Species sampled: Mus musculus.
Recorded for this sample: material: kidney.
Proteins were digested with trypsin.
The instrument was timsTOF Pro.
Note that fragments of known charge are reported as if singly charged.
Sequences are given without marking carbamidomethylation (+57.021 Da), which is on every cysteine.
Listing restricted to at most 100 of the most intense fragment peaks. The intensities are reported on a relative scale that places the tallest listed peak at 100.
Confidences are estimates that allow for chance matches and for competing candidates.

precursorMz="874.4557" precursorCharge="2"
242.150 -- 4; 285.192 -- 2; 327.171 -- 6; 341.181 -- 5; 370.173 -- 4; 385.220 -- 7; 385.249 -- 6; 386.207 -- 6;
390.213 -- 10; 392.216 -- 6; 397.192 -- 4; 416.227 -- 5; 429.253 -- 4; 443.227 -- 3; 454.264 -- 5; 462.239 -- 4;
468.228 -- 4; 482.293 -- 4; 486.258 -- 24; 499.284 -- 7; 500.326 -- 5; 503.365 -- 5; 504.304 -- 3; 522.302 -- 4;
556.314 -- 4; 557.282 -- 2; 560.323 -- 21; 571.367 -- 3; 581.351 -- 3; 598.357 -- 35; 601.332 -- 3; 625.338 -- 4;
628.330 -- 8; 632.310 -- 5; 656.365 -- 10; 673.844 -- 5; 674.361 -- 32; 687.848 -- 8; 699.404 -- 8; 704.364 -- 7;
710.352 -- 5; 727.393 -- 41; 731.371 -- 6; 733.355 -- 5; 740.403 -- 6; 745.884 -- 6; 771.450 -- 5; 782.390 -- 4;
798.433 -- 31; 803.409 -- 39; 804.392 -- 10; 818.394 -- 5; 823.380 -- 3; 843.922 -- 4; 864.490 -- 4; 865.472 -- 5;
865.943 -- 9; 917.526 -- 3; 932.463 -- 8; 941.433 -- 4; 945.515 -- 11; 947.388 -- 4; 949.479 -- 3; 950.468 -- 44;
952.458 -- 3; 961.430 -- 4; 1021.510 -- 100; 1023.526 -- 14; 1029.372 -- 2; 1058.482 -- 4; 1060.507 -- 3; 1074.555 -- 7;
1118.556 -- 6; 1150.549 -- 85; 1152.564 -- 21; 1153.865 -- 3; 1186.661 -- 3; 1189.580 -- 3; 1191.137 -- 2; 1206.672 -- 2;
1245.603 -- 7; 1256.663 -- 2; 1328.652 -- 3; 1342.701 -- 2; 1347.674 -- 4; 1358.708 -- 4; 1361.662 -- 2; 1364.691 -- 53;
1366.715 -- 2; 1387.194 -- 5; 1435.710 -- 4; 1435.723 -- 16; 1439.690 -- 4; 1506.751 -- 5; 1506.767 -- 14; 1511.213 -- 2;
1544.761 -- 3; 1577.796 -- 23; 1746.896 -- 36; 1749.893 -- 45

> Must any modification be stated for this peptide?
Yes, modified as follows: hydroxyisobutyrylation on K6.

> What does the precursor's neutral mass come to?
Evaluating 2 × (m/z − 1.00728) gives 1746.897 Da.

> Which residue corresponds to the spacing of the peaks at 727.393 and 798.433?
For a gap of 71.040, the match is alanine (A), with residue mass 71.037.

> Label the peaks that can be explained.
b3 = 242.150, y3 = 390.213, int. AAK[hydroxyisobutyryl]E = 486.258, y5 = 560.323, b6 = 598.357, y11-H2O++ = 673.844, y6 = 674.361, a7 = 699.404, b7 = 727.393, b8 = 798.433, y7 = 803.409, precursor-NH3++ = 865.943, y8-H2O = 932.463, b9 = 945.515, y8 = 950.468, y9 = 1021.510, b10 = 1074.555, y10 = 1150.549, b12 = 1245.603, y11-NH3 = 1347.674, b13 = 1358.708, y11 = 1364.691, y12 = 1435.723, y13 = 1506.751, b14 = 1544.761, y14 = 1577.796

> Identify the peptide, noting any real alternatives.
AVAAAK[hydroxyisobutyryl]EAFENGLWGK
Assignment confidence: 90%
Close rivals: none found

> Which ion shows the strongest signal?
Assignment for m/z 1021.510: y9, i.e. the last 9 residues (AFENGLWGK), charge 1+.